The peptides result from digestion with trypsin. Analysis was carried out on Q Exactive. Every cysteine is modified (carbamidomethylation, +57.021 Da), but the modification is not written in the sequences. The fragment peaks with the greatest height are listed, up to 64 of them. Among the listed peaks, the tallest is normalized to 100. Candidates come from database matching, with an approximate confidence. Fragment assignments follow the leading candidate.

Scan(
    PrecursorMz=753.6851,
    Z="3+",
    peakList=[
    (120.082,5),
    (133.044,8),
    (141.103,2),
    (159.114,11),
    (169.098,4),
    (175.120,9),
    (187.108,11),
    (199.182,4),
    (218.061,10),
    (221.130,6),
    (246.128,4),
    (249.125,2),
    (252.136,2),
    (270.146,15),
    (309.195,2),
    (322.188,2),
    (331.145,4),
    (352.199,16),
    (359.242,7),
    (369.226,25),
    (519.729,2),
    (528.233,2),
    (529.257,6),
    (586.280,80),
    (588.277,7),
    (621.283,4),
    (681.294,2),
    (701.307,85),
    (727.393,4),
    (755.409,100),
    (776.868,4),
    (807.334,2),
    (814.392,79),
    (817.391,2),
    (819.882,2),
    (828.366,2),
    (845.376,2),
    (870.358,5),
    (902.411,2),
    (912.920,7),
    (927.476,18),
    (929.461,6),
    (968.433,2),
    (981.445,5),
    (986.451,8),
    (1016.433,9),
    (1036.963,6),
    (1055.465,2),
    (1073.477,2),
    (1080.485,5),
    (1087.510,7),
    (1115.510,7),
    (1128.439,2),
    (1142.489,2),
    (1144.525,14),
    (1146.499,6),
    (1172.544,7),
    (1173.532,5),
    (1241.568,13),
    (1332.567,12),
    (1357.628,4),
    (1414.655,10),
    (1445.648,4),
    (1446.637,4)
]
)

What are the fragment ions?
175.120 -> y1, 369.226 -> y3, 529.257 -> y4, 586.280 -> y5, 701.307 -> y6, 814.392 -> y7, 927.476 -> y8, 1087.510 -> y9, 1144.525 -> y10, 1357.628 -> y13, 1414.655 -> y14, 819.882 -> y16++, 912.920 -> y18++, 986.451 -> y19++, 1036.963 -> y20++, 1080.485 -> y21++, 187.108 -> b2, 621.283 -> b6, 845.376 -> b8, 902.411 -> b9, 1016.433 -> b11, 1115.510 -> b12, 1172.544 -> b13, 1332.567 -> b14, 1445.648 -> b15, 352.199 -> y3-NH3, 169.098 -> b2-H2O, 270.146 -> b3-H2O, 828.366 -> b17-H2O++, 159.114 -> a2, 817.391 -> a8, 218.061 -> internal GC, 221.130 -> internal TF-CO, 249.125 -> internal TF, 331.145 -> internal GCI, 120.082 -> imm. F, 133.044 -> imm. C(cam)

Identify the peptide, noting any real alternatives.
VSTFGESHGGGVGCIIDGCPPR
Confidence: firm, 99%
Also possible: n/a

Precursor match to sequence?
theoretical_mz=753.6809; error=+5.6 ppm.

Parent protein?
Chorismate synthase, chloroplastic (EMB1144, P57720), residues 61 to 82 (other genes whose proteins hold it: 1).

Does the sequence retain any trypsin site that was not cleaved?
No missed cleavages.

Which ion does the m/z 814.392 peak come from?
m/z 814.392 is y7: the last 7 residues (IDGCPPR), charge 1+.